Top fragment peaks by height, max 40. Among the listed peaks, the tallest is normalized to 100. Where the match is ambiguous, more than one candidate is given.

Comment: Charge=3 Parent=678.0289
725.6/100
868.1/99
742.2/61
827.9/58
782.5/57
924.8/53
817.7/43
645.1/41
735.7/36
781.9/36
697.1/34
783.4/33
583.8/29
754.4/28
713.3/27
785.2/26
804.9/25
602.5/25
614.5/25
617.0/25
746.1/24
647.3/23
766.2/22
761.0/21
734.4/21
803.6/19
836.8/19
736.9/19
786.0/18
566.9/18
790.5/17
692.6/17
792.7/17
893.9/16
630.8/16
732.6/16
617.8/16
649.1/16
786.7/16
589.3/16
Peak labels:
725.6: y14 2+
868.1: y17 2+
924.8: y18 2+
817.7: y16 2+
781.9: y15 2+
697.1: y13 2+
754.4: b9
Possible sequences:
- ALITAIGGGVGDEFDIEKAR: 0.90
Modified residues: none
Intensity explained: 32%
Bonds covered: 7 of 19
Organism: Haloferax volcanii
Precursor neutral mass: 2031.065 Da
Residues whose order the peaks leave open: A1-L2, V10-R20

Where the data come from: Organism(s): Haloferax volcanii. Enzyme: trypsin. Peptides were fragmented with CID and the spectra were recorded on LTQ Orbitrap Velos. Fragment tolerance: 0.5 m/z.